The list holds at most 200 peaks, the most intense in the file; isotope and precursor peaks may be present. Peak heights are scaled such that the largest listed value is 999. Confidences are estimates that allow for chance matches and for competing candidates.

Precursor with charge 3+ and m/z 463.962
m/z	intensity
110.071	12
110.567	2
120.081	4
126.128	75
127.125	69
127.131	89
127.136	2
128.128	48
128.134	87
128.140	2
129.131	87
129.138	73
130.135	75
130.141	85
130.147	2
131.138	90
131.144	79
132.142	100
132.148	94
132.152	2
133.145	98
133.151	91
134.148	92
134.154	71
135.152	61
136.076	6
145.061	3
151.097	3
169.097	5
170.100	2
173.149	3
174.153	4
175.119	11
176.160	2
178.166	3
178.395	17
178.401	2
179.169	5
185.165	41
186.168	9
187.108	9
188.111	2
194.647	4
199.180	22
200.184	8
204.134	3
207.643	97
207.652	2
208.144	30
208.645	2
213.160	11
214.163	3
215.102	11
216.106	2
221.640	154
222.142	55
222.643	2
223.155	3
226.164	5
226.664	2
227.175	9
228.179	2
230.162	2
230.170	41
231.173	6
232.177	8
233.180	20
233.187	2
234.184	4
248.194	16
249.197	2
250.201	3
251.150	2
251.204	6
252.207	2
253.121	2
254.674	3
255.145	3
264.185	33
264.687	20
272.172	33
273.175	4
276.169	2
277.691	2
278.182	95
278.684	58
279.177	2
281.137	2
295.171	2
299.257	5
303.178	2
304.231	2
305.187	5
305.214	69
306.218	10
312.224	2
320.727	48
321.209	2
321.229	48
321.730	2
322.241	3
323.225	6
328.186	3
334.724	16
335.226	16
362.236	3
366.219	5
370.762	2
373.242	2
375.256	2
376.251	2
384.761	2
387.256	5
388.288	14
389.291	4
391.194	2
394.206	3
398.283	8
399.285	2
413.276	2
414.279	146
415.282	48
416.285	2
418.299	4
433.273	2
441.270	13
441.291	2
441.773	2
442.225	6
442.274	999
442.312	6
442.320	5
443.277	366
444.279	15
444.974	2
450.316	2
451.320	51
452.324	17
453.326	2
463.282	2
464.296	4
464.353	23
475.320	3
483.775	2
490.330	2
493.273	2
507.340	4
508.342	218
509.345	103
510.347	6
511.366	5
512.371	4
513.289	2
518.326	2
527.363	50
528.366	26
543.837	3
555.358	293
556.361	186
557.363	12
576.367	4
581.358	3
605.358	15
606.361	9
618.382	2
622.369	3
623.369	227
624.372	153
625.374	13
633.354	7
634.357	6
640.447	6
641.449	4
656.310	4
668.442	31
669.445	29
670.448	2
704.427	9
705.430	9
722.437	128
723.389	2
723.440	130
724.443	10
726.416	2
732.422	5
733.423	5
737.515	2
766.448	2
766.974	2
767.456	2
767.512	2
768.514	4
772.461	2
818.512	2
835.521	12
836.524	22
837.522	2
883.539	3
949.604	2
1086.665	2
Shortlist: {"[+304.2071]-HIIVDGK[+304.2071]": 0.99}
PTMs: a TMTpro tag on the N-terminus and a TMTpro tag on K7; Formula: C51[13C]14H110N12[15N]4O16; Protein match: Glyceraldehyde-3-phosphate dehydrogenase 3 (TDH3, P00359); Location: 64-70; Organism: Saccharomyces cerevisiae; Order taken from the database: none
Peak assignments: b1 = 442.27 | b1 iso1 = 443.28 | b2 = 555.36 | y3 = 623.37 | y2 = 508.34 | b2 iso1 = 556.36 | b1^2+ = 221.64 | y3 iso1 = 624.37 | a1 = 414.28 | y4 = 722.44 | y2 iso1 = 509.35 | tag reporter = 132.14 | tag reporter = 133.15 | b2^2+ = 278.18 | tag reporter = 132.15 | tag reporter = 134.15 | tag reporter = 133.15 | tag reporter = 131.14 | tag reporter = 127.13 | tag reporter = 128.13 | tag reporter = 129.13 | tag reporter = 130.14 | tag reporter = 131.14 | tag reporter = 130.14 | tag reporter = 126.13 | tag reporter = 129.14 | tag reporter = 134.15 | tag reporter = 127.13 | cleaved tag = 305.21 | tag reporter = 135.15 | b2^2+ iso1 = 278.68 | b1^2+ iso1 = 222.14 | y1 = 451.32 | a2 = 527.36 | tag reporter = 128.13 | a1 iso1 = 415.28 | IV-CO internal = 185.17 | b3 = 668.44 | a2 iso1 = 528.37 | II-CO internal = 199.18 | y1 iso1 = 452.32 | b3^2+ = 334.72 | y3-H2O = 605.36 | b1 iso2 = 444.28 | IIVD internal = 441.27 | y3 iso2 = 625.37 | b2 iso2 = 557.36 | y5 = 835.52 | immonium H = 110.07 | IV internal = 213.16 | VD internal = 215.10 | cleaved tag iso1 = 306.22 | IV-CO internal iso1 = 186.17 | VD-CO internal = 187.11 | y4-H2O = 704.43 | y3-H2O iso1 = 606.36 | II internal = 227.18 | II-CO internal iso1 = 200.18 | y2 iso2 = 510.35 | a3 = 640.45 | y1^2+ = 226.16 | a3 iso1 = 641.45 | IVD internal = 328.19 | y2^2+ = 254.67 | IV internal iso1 = 214.16 | a1 iso2 = 416.29 | b1^2+ iso2 = 222.64 | VD internal iso1 = 216.11 | tag reporter = 130.15 | y1^2+ iso1 = 226.66 | y1 iso2 = 453.33 | tag reporter = 132.15 | b4 = 767.51 | y2-H2O = 490.33 | y5^3+ = 279.18 | tag reporter = 128.14 | tag reporter = 127.14 | b4-H2O^2+ = 375.26 | II internal iso1 = 228.18 | VD-CO internal iso1 = 188.11

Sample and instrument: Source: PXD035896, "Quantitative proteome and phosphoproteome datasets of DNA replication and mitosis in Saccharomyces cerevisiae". The sample was taken from Saccharomyces cerevisiae. Conditions of this sample: strain: W303; material: cells; genotype: wild type; medium: YEPD (yeast extract, peptone, glucose); method: TMT isobaric labelling. Proteins were proteolysed with trypsin. Precursor fragmentation: HCD.